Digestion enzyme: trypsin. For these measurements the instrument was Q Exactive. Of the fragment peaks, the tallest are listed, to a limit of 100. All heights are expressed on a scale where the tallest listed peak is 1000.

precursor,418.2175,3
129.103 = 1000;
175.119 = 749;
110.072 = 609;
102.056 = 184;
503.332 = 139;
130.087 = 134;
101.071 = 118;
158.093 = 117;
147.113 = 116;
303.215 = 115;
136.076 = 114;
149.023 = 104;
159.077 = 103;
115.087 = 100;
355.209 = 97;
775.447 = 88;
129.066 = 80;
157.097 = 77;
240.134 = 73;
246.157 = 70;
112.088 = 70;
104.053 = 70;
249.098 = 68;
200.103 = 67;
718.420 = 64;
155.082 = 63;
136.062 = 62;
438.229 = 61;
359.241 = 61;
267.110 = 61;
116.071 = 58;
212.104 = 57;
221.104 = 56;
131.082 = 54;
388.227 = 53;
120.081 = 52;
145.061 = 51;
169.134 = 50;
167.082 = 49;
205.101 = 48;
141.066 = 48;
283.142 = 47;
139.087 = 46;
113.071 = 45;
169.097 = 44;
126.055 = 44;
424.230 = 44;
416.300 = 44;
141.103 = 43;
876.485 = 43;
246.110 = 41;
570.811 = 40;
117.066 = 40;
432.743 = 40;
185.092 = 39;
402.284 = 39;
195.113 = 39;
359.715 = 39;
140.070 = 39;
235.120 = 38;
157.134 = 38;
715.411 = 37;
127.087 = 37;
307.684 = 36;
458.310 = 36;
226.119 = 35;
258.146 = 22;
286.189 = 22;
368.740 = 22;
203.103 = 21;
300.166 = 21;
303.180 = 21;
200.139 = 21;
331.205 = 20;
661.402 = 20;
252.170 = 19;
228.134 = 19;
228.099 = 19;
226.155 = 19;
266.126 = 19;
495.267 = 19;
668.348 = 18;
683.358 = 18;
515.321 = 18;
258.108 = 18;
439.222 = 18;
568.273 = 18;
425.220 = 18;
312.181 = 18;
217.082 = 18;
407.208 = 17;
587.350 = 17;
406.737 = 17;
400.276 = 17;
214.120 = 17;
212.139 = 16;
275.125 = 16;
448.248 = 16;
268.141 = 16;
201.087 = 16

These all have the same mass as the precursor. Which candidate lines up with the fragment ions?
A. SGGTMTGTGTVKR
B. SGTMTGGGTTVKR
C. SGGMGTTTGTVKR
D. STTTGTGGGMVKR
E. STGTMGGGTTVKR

Option B: SGTMTGGGTTVKR.

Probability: 99%
Assignments:
ion	m/z
y1	175.12
y2	303.22
y3	402.28
y4	503.33
y4++	252.17
y6	661.40
y6++	331.21
y7	718.42
y7++	359.72
y8	775.45
y8++	388.23
y9	876.49
b2	145.06
b3	246.11
y1-NH3	158.09
y2-NH3	286.19
y5-NH3	587.35
y10-H2O++	495.27
b3-H2O	228.10
a2	117.07
M immonium	104.05
R-NH3 immonium	112.09